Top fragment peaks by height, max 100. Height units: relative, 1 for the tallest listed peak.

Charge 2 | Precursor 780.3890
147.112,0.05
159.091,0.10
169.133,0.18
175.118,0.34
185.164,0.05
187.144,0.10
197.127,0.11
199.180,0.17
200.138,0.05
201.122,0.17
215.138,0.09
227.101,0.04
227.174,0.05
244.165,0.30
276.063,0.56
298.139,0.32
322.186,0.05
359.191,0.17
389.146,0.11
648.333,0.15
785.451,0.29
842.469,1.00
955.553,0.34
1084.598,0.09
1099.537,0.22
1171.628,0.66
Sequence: DC(cam)ISELGPEILASR
Posterior probability: 0.99
Next best: none
Mods: carbamidomethylation on C2
Theoretical neutral mass: 1558.7661 Da
Error: -1.7 ppm
Matched intensity: 66%
Backbone bonds with an ion: 7 of 13
Order taken from the database: D1-C2, P8-S13
Peaks accounted for:
- 175.118: y(1) +R
- 785.451: y(7)
- 842.469: y(8) +G
- 955.553: y(9) +L
- 1084.598: y(10) +E
- 1171.628: y(11) +S
- 276.063: b(2) +DC(cam)
- 389.146: b(3) +I
- 199.180: int. IL-CO
- 201.122: int. IS
- 227.101: int. PE
- 227.174: int. IL

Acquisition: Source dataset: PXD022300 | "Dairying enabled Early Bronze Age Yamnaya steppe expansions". Recorded for this sample: organism: Homo sapiens; material: dental calculus (ancient). For digestion, trypsin was used. The mass spectrometer was Q Exactive HF.